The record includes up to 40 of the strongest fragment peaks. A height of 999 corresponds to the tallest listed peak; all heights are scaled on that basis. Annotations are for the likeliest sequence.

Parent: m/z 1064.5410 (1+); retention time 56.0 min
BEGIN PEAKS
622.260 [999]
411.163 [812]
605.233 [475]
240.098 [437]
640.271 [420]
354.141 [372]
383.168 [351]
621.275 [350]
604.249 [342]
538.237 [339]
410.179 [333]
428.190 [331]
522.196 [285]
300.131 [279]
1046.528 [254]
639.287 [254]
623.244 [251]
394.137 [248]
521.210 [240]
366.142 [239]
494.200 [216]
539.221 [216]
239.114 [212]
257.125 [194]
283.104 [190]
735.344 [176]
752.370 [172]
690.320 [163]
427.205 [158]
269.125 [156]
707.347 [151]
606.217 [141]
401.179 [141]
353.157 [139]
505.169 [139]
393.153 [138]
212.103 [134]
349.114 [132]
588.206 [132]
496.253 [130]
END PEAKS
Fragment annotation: b2 +QQ (257.125); b4 +NG (428.190); b4-H2O (410.179); b4-NH3 (411.163); b5-H2O (538.237); b5-NH3 (539.221); b6-H2O (639.287); b6-NH3 (640.271); b7-H2O (752.370); prec-H2O (1046.528); int. QNG (300.131); int. NGQT (401.179)
Best match: QQNGQTIYL, fairly high, 90%
Mods: none
Formula: C46H73N13O16
Calculated mass: 1063.5298 Da
Explained intensity: 35%
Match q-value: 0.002
Protein: Ectonucleoside triphosphate diphosphohydrolase 4 (ENTPD4, Q9Y227)
Position in protein: 378-386
Organism: Homo sapiens
Observed mass: 1063.534 Da

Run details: Species of origin: Homo sapiens. Data were acquired on peptides that had not been treated with a protease. Acquired on Orbitrap Fusion.